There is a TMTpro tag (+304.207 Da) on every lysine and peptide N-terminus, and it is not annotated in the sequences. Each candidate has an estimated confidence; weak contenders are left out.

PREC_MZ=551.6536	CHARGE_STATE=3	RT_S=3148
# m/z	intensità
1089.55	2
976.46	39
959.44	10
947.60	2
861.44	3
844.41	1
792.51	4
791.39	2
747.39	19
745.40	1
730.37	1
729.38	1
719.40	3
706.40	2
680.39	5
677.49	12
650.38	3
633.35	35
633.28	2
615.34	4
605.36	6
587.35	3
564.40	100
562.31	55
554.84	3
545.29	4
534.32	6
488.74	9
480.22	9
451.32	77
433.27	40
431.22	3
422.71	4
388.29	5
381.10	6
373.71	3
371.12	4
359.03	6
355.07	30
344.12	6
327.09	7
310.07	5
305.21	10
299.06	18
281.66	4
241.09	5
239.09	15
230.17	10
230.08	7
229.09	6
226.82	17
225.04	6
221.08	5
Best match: QEANNDILK (99%)
PTMs: only the fixed ones; Chemical formula: C59[13C]14H123N15[15N]4O23; Theoretical neutral mass: 1651.9390 Da; Error: -0.0 ppm; Backbone bonds with an ion: 8 of 8; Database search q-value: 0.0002; Observed mass: 1651.939 Da
What each peak is:
y(1) 451.32
y(2) 564.40
y(3) 677.49
y(4) 792.51
b(1) 433.27
b(2) 562.31
b(3) 633.35
b(4) 747.39
b(5) 861.44
b(6) 976.46
b(7) 1089.55
b(2)-NH3 545.29
b(3)-H2O 615.34
b(4)-H2O 729.38
b(4)-NH3 730.37
b(5)-NH3 844.41
b(6)-NH3 959.44
a(2) 534.32
a(3) 605.36
a(4) 719.40
int(NN) 229.09
int(ND) 230.08
int(NND) 344.12
intact tag 305.21

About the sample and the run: Digestion of the proteins employed trypsin. Acquired on Orbitrap Fusion Lumos.